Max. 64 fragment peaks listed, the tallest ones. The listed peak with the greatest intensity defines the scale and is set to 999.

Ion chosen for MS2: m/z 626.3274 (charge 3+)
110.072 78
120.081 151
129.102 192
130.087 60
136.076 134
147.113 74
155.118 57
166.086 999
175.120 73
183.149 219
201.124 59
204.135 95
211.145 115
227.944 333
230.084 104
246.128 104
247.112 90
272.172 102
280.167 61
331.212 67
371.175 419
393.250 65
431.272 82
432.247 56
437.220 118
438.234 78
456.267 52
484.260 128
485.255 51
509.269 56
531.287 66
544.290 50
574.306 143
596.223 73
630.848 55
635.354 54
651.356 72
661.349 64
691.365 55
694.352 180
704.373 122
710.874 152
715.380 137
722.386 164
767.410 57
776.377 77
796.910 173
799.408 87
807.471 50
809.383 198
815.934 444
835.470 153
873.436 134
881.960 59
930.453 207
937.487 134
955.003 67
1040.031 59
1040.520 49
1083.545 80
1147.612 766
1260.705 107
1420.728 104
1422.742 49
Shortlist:
  VM(ox)PIC(cam)LPLKDYAEVGR, probability 0.99
Matched intensity: 40% | Bond coverage: 11 of 15 | Precursor neutral mass: 1875.960 Da | Order not shown by the fragments: V1-M2, P7-L8, A12-E13, V14-G15
Fragment annotation: Imm-Y 136.08, y(1) 175.12, b(2) 247.11, b(3)-CH4SO 280.17, y(3) 331.21, int(PIC(cam)) 371.18, b(4)-CH4SO 393.25, int(PIC(cam)L) 484.26, y(5) 531.29, y(14)³⁺ 544.29, y(10)²⁺ 574.31, y(11)²⁺ 630.85, y(6) 694.35, y(12)²⁺ 710.87, y(13)²⁺ 767.41, y(7) 809.38, y(14)²⁺ 815.93, y(8) 937.49, y(10) 1147.61, y(11) 1260.71, y(12) 1420.73

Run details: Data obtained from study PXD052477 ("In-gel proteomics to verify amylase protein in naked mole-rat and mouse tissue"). Species in the dataset: Mus musculus and Heterocephalus glaber. Recorded for this sample: extract: in-gel tryptic digest. Enzyme: trypsin. Fragment spectra were generated by HCD and measured on Orbitrap Exploris 480.